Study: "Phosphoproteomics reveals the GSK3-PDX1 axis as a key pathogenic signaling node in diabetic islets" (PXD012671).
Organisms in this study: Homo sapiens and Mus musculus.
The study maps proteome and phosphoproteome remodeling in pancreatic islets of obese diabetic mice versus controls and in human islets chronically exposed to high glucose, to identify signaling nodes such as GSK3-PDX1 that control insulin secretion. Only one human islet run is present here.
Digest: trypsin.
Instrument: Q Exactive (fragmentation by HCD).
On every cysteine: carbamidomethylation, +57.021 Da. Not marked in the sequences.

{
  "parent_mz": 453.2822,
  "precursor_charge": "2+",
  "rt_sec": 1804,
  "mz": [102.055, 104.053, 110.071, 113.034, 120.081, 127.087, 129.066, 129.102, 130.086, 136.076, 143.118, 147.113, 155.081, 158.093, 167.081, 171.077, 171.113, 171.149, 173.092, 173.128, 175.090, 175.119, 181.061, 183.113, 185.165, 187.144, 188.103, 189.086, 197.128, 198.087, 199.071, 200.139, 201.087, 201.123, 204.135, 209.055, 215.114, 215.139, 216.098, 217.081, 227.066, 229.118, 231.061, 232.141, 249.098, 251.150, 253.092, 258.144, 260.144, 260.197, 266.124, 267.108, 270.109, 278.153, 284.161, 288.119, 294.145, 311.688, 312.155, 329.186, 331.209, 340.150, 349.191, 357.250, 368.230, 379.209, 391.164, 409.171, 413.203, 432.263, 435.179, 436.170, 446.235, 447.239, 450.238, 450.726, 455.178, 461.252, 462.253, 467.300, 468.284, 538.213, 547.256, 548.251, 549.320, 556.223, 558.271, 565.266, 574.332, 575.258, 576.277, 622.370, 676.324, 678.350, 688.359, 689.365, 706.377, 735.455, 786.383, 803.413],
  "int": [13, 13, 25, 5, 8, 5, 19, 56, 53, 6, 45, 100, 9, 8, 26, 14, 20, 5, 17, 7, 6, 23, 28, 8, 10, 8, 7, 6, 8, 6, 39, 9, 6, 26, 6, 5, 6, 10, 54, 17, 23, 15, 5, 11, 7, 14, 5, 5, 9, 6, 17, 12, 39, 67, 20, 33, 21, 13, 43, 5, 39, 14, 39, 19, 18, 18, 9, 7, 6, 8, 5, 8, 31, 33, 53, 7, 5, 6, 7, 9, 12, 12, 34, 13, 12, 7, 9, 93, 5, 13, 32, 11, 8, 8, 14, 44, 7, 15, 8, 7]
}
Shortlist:
1) AVLHQPLK [confident]
PTMs: none
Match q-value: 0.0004
Precursor neutral mass: 904.550 Da
Order not shown by the fragments: A1-V2, H4-Q5
Fragment assignments: 110.071 imm. H | 129.102 y1-H2O | 130.086 y1-NH3 | 143.118 a2 | 147.113 y1 | 171.113 b2 | 260.197 y2 | 311.688 y5²⁺ | 357.250 y3 | 368.230 y6²⁺ | 467.300 y4-H2O | 468.284 y4-NH3 | 549.320 b5 | 622.370 y5 | 735.455 y6